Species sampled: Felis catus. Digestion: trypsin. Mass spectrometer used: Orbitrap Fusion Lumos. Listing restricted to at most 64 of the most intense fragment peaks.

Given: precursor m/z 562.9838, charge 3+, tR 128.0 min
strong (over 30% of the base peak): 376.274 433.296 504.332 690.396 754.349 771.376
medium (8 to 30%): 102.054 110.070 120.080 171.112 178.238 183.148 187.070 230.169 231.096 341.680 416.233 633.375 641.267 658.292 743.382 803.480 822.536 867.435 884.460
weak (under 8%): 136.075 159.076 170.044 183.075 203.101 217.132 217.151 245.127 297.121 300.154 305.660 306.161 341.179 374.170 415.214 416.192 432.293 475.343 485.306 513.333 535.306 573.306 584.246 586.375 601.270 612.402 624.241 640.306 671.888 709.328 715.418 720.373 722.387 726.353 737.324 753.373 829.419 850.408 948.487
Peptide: NPFGNAGLLLGEAGK[TMT6plex]
Est. probability: 99%
Molecular formula: C73[13C]4H124N19[15N]O22
Theoretical neutral mass: 1685.9304 Da
Share of listed intensity explained: 72%
Bonds covered: 10 of 14
Stretches of unproven order: N1-G4, N5-A6
Peak labels: imm E (102.054); imm F (120.080); int(GE-CO) (159.076); int(GL) (171.112); int(GE) (187.070); int(PF-CO) (217.132); y2++ (217.151); intact tag (230.169); int(PF) (245.127); int(LGE) (300.154); y1 (376.274); b4 (416.192); y2 (433.296); y3 (504.332); b6-NH3 (584.246); b6 (601.270); y4 (633.375); b7-NH3 (641.267); b7 (658.292); y5 (690.396); a8 (743.382); b8-NH3 (754.349); b8 (771.376); y6 (803.480); b9-NH3 (867.435); b9 (884.460)